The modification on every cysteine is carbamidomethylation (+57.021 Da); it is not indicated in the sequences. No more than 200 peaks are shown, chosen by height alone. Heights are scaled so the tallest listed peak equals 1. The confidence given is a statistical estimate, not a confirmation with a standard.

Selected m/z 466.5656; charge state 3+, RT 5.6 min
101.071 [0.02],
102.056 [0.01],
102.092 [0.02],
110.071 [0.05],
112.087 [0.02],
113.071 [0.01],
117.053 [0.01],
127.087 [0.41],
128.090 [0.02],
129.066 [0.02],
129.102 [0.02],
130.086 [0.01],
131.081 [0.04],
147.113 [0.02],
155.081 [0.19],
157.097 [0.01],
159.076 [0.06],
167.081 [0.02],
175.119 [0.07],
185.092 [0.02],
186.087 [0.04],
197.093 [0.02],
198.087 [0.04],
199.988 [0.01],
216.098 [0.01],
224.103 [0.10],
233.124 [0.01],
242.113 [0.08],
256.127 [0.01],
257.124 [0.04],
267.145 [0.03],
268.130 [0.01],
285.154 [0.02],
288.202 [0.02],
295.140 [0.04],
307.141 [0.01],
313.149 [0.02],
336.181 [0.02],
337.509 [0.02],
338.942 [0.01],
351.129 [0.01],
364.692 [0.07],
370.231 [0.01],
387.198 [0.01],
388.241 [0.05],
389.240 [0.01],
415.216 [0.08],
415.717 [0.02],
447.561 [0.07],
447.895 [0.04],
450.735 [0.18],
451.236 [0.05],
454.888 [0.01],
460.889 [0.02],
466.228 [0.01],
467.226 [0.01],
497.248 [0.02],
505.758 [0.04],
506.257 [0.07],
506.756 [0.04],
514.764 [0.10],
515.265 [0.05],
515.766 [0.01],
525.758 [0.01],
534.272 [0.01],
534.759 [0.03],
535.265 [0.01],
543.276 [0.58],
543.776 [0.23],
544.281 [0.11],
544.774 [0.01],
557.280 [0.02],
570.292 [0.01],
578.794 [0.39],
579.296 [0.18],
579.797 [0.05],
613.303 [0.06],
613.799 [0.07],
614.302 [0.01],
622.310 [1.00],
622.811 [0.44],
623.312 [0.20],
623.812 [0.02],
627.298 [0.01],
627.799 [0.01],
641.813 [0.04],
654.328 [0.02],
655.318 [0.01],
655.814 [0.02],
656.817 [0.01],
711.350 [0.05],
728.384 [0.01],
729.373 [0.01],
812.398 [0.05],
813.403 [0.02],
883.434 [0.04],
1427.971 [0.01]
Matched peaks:
imm(Q): 101.071
imm(E): 102.056
imm(R-NH3): 112.087
a2+: 127.087
a2+ isotope: 128.090
internal-AG: 129.066
internal-SA-CO: 131.081
b2+: 155.081
internal-PS-CO: 157.097
internal-SA: 159.076
internal-PS-H2O: 167.081
y1+: 175.119
internal-PS: 185.092
internal-GQ: 186.087
internal-SAG-H2O: 198.087
internal-SAG: 216.098
b3-H2O+: 224.103
b3+: 242.113
internal-PSA: 256.127
internal-AGQ: 257.124
a4+: 285.154
b4-H2O+: 295.140
b4+: 313.149
y6++: 336.181
y7++: 364.692
y3-H2O+: 370.231
y3+: 388.241
y8++: 415.216
y8++ isotope: 415.717
y14+++: 447.561
y14+++ isotope: 447.895
y9++: 450.735
y9++ isotope: 451.236
precursor-NH3+++: 460.889
internal-PGEGR: 497.248
y10-H2O++: 505.758
y10-NH3++: 506.257
y10-NH3++ isotope: 506.756
y10++: 514.764
y10++ isotope: 515.265
y10++ 2nd isotope: 515.766
y11-H2O++: 534.272
y11-NH3++: 534.759
y11-NH3++ isotope: 535.265
y11++: 543.276
y11++ isotope: 543.776
y11++ 2nd isotope: 544.281
y5-NH3+: 557.280
y12++: 578.794
y12++ isotope: 579.296
y12++ 2nd isotope: 579.797
y13-H2O++: 613.303
y13-NH3++: 613.799
y13-NH3++ isotope: 614.302
y13++: 622.310
y13++ isotope: 622.811
y13++ 2nd isotope: 623.312
y13++ 3rd isotope: 623.812
y6-NH3+: 654.328
y7-NH3+: 711.350
y7+: 728.384
y8-NH3+: 812.398
y8-NH3+ isotope: 813.403
y9-NH3+: 883.434
Likeliest peptide: GPSAGQATGPGEGRR, probability 99%
Theoretical neutral mass: 1396.6807 Da
Precursor error: -4.1 ppm
Matched intensity: 92%
Bond coverage: 11 of 14
Protein: Phosphatidylserine synthase 2 (PTDSS2, Q9BVG9)
Position in protein: 31-45
Protein's organism: Homo sapiens
Precursor neutral mass: 1396.675 Da
Order not fixed by the main ion series: P10-E12, G13-R14

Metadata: The sample material stems from Homo sapiens. Recorded for this sample: method: Q Exactive, LC-MS/MS. The method of fragmentation was HCD.